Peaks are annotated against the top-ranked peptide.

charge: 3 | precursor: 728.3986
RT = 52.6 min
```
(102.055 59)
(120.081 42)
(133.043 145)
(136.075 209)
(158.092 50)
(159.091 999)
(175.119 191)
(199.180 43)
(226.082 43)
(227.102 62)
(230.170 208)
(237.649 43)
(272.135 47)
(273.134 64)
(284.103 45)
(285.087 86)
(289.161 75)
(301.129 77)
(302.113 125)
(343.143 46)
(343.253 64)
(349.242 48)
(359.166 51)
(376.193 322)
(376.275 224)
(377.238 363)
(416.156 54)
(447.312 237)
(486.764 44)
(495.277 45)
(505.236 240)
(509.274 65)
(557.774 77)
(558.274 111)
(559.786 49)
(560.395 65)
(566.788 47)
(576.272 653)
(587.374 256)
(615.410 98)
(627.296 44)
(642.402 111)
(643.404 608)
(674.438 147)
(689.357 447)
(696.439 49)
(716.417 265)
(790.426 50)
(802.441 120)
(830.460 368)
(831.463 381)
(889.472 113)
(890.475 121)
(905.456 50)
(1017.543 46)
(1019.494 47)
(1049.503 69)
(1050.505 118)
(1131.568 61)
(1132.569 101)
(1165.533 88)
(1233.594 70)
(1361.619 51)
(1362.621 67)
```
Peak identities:
377.238 b1
447.312 y2
376.275 y1
136.075 Imm-Y
230.170 tag ion
674.438 y4
1233.594 b10
560.395 y3
905.456 b7
790.426 b6
349.242 a1
1019.494 b8
120.081 Imm-F
Leading candidate: (tmt)-FGADGLDNVDYINLAK(tmt) (firm, 99%)
Modifications: a TMT 6/10/11-plex tag on the N-terminus and a TMT 6/10/11-plex tag on K16 | Elemental formula: C93[13C]8H157N21[15N]2O30 | Matched intensity: 19% | Cleavages seen: 9 of 15 | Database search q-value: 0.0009
Probable co-eluting peptide: (tmt)-FPLENWDC(cam)SLIAESNR (3+, m/z 727.36): y1 175.119, y2 289.161, y3 376.193, y4 505.236, y5 576.272, b3 587.374, y6 689.357, b4 716.417, y7 802.441, b5 830.460, y8 889.472, y9 1049.503, b7 1131.568

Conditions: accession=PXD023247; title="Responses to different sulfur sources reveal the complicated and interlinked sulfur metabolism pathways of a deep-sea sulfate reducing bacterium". Biological source: Oceanidesulfovibrio marinus. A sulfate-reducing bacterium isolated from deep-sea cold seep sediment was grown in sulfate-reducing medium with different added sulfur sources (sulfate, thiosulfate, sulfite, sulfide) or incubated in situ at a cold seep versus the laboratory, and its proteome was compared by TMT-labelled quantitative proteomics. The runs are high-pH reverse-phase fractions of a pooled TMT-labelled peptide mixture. The sample: run type: fraction series; strain: CS1; material: cells. Peptides were generated by digestion with trypsin. Fragmentation: HCD; instrument: Q Exactive Plus.